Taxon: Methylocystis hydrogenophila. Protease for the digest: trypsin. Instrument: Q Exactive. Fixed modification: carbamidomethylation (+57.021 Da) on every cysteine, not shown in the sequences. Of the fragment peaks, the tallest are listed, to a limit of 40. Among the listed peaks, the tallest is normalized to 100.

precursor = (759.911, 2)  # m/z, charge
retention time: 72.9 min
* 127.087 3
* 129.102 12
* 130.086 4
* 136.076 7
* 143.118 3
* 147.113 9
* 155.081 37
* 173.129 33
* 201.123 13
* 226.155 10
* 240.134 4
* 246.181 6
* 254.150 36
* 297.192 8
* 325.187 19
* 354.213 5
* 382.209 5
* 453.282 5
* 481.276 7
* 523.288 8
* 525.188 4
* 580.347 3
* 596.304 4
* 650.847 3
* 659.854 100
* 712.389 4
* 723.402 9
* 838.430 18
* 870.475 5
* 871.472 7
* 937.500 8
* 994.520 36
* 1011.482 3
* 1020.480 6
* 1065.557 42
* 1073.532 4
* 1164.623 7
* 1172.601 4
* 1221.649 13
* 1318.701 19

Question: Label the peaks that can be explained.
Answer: 147.113 is y1 +K, 246.181 is y2 +V, 523.288 is y5 +GGY, 723.402 is y7 +SL, 838.430 is y8 +D, 937.500 is y9 +V, 994.520 is y10 +G, 1065.557 is y11 +A, 1164.623 is y12 +V, 1221.649 is y13 +G, 1318.701 is y14 +P, 659.854 is y14(2+), 201.123 is b2 +TV, 129.102 is y1-18, 130.086 is y1-17, 650.847 is y14-18(2+), 173.129 is a2, 127.087 is int(PG-28), 155.081 is int(PG), 254.150 is int(VPG), 325.187 is int(PGVA), 382.209 is int(PGVAG), 481.276 is int(PGVAGV), 136.076 is immonium Y

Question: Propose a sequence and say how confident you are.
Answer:
1. TVPGVAGVDSLGGYVK - near certain

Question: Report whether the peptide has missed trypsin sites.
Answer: The peptide contains none.

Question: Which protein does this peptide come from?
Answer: CusA/CzcA family heavy metal efflux RND transporter (F7D13_09165, A0ABX6EID2, Methylocystis rosea), residues 200 to 215; number of other genes with the same peptide: 2.

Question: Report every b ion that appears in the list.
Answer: b2.

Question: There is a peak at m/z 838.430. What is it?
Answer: The identity of the m/z 838.430 peak is y8: the last 8 residues (DSLGGYVK), charge 1+.